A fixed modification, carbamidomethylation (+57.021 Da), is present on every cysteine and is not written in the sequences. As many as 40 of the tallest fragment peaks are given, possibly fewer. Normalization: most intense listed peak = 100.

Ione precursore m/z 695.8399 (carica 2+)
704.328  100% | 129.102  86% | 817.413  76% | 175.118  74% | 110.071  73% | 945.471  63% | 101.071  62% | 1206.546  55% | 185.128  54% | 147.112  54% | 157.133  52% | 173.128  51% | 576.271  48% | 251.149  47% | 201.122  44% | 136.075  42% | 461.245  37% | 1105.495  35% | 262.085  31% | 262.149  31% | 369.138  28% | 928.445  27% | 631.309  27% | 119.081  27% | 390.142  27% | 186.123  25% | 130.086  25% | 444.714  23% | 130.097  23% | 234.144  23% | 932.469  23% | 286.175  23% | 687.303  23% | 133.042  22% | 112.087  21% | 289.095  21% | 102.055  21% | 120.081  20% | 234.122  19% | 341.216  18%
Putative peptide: ALTCQLQDAQSR 0.99
Elemental formula: C55H95N19O21S; Precursor error: -1.3 ppm; Matched intensity: 56%; Backbone bonds with an ion: 9 of 11; Source protein: MORC family CW-type zinc finger 3a (morc3a, A0A671W9Z5); Location: 628-639; Taxon: Sparus aurata; Observed mass: 1389.665 Da
Peak annotations: 101.07 = immonium Q; 112.09 = immonium R-NH3; 133.04 = immonium C(cam); 157.13 = a2; 175.12 = y1; 185.13 = b2; 262.09 = TC internal; 262.15 = y2; 286.18 = b3; 289.10 = CQ internal; 390.14 = TCQ internal; 461.25 = y4; 576.27 = y5; 687.30 = y6-NH3; 704.33 = y6; 817.41 = y7; 928.45 = y8-NH3; 945.47 = y8; 1105.50 = y9; 1206.55 = y10

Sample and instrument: Organism of origin: Sparus aurata. Conditions of this sample: material: skin mucus; treatment: hypoxia. Protease used: trypsin. Acquisition was done on Q Exactive.